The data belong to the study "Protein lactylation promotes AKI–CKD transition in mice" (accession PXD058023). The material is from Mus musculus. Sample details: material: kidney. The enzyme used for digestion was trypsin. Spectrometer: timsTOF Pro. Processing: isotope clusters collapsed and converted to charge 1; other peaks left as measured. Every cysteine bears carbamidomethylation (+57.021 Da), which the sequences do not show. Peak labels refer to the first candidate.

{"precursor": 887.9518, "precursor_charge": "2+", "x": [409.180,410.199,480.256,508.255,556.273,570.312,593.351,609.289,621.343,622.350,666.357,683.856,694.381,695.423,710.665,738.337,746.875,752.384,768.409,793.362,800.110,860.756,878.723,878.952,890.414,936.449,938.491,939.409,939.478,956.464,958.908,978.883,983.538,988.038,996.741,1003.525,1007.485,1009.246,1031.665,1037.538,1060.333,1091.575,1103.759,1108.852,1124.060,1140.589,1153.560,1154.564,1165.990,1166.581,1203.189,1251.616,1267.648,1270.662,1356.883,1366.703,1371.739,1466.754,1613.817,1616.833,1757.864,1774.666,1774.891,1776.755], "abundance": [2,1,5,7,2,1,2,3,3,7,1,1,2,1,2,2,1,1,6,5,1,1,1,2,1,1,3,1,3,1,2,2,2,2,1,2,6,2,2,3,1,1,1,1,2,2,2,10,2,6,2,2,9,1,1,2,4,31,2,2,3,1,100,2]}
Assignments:
- precursor, 1774.89
- y_9, 1154.56
- y_10, 1267.65
- b_5, 508.26
- b_7, 768.41
- y_8, 1007.49
- y_7, 793.36
- b_6, 621.34
- y_11, 1366.70
- b_4, 409.18
- precursor-H2O++, 878.95
- y_11++, 683.86
Peptide call: GFGFVLFK(hib)ESESVDK, probability 35% or another sequence or form, probability 65%